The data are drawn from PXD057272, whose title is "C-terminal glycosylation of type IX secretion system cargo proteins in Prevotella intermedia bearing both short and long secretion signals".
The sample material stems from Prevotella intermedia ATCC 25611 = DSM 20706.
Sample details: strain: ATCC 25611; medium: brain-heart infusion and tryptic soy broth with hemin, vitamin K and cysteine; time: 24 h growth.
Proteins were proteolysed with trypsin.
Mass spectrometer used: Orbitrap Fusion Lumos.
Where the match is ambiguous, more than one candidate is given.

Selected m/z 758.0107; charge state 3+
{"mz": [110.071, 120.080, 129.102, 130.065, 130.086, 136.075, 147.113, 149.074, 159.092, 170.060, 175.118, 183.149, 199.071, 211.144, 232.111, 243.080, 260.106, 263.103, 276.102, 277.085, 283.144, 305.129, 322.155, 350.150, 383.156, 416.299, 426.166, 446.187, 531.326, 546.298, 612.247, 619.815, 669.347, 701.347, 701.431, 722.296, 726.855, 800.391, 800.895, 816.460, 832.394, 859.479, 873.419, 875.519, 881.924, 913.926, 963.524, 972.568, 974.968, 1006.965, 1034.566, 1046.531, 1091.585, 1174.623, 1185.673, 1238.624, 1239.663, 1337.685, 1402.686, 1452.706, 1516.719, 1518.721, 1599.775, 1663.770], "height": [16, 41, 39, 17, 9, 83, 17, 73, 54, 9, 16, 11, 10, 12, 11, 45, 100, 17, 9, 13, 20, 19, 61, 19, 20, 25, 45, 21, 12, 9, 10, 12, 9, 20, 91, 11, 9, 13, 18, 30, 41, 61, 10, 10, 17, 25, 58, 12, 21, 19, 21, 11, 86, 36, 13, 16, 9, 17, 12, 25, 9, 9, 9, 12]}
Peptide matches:
1) MQWYFDYM(+15.99)GAFDGLDRLK: 0.99
Mods: oxidation on M8 | Formula: C105H146N24O29S2 | Error: -1.2 ppm | Bond coverage: 14 of 17 | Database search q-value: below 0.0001 | Residues whose order the peaks leave open: M1-Q2, G13-L14, R16-L17
Fragment assignments: immonium F 120.080, y_1-H2O 129.102, y_1-NH3 130.086, immonium Y 136.075, y_1 147.113, immonium W 159.092, a_2 232.111, b_2-NH3 243.080, b_2 260.106, FD internal 263.103, M(+15.99)GA internal 276.102, WY-CO internal 322.155, WY internal 350.150, y_3 416.299, YFD internal 426.166, b_3 446.187, y_4 531.326, y_10^2+ 546.298, WYFD internal 612.247, y_11^2+ 619.815, y_12-CH4SO^2+ 669.347, y_12^2+ 701.347, y_6 701.431, y_14-CH4SO^2+ 800.391, y_14-CH4SO^2+ M+1 800.895, y_7 816.460, y_14^2+ 832.394, y_15-CH4SO^2+ 881.924, y_15^2+ 913.926, y_8 963.524, y_16-CH4SO^2+ 974.968, y_16^2+ 1006.965, y_9 1034.566, y_10 1091.585, y_11-CH4SO 1174.623, y_11 1238.624, y_12-CH4SO 1337.685, y_13-CH4SO 1452.706, y_13 1516.719, y_14-CH4SO 1599.775, y_14 1663.770